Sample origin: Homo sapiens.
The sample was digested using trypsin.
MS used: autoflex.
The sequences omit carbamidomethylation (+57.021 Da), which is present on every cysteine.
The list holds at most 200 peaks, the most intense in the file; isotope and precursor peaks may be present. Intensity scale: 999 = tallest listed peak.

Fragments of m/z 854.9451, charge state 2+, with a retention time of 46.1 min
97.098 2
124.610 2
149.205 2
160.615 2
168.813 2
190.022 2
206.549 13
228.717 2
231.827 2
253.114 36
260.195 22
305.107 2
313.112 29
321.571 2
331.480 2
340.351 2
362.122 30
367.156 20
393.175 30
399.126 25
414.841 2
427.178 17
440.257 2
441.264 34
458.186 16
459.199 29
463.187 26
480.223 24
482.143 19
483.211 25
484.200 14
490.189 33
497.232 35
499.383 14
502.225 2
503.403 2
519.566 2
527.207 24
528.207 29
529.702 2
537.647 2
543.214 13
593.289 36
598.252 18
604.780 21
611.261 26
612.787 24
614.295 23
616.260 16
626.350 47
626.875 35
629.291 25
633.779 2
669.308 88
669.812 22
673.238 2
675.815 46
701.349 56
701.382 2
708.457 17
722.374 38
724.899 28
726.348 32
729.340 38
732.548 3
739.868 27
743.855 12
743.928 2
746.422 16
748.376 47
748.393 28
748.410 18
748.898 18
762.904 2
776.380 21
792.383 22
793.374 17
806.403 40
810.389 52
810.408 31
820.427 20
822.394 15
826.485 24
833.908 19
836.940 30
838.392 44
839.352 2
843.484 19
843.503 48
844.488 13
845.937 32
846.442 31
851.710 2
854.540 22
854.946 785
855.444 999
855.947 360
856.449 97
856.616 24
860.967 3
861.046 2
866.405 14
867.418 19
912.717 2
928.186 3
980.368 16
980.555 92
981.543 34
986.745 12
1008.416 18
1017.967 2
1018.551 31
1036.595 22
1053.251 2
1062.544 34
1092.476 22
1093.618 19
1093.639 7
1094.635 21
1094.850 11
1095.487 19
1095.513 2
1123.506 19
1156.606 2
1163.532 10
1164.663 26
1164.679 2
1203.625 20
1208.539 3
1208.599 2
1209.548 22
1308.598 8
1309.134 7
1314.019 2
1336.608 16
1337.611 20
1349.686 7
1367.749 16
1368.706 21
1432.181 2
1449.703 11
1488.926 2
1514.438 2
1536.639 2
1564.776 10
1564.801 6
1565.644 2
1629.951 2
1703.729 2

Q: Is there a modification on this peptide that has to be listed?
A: None to report.

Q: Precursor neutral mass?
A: From (m/z − 1.00728) × 2 we get 1707.876 Da.

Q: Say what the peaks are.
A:
y2+ +LK 260.195
y7+ 843.503
y8+ +H 980.555
y9+ +L 1093.639
y10+ +A 1164.663
y11++ +S 626.350
b4+ 458.186
b6+ +SA 616.260
b7+ +L 729.340
b8+ +H 866.405
b10+ +ND 1095.487
b11+ +L 1208.539
b11++ 604.780
b12+ +Q 1336.608
b13+ +I 1449.703
y12-NH3+ 1349.686
b5-H2O+ 527.207
b6-H2O+ 598.252
a7+ 701.349
parent-H2O++ 845.937
parent++ 854.946
parent-H2O++ 13C 846.442
parent++ 13C 855.444
parent++ 13C2 855.947
parent++ 13C3 856.449
b12+ 13C 1337.611

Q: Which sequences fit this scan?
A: VDQDSALHNDLQILK, probability 99%

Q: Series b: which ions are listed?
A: b4, b6, b7, b8, b10, b11, b12 and b13.

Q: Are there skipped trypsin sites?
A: None were missed.

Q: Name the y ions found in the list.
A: y2, y7, y8, y9, y10 and y11.